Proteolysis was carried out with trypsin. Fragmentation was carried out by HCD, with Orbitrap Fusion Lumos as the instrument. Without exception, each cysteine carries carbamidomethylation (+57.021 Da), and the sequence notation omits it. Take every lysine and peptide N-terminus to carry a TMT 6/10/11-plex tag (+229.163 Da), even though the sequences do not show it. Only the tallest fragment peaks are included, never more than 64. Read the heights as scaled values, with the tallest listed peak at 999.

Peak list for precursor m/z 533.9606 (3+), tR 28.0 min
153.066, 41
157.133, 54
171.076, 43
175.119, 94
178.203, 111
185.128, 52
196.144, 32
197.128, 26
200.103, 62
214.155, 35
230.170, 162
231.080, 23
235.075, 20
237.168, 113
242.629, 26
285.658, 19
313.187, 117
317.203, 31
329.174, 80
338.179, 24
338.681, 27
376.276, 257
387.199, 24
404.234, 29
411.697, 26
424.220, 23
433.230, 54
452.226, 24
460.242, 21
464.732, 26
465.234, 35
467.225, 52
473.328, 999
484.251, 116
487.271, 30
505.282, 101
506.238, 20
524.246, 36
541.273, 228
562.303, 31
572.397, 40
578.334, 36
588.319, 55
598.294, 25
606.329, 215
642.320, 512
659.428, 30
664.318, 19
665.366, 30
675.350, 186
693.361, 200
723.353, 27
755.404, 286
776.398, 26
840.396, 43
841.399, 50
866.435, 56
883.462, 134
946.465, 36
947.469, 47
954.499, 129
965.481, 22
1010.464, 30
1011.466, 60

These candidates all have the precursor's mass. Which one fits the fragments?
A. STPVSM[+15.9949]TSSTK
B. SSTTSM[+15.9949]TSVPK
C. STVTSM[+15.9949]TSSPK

B fits best. The b and y ions that match come to 2 for A, 11 for B and 4 for C.

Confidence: 99%
Ion assignments: {"VP internal": 197.128, "intact tag": 230.170, "SM[+15.9949] internal": 235.075, "y2^2": 237.168, "b1": 317.203, "y1": 376.276, "b2": 404.234, "y2": 473.328, "b3-H2O": 487.271, "b3": 505.282, "y3": 572.397, "a4": 578.334, "b4-H2O": 588.319, "b4": 606.329, "y4": 659.428, "a5": 665.366, "b5-H2O": 675.350, "b5": 693.361, "b6-CH4SO": 776.398, "b6": 840.396, "b8-H2O": 1010.464}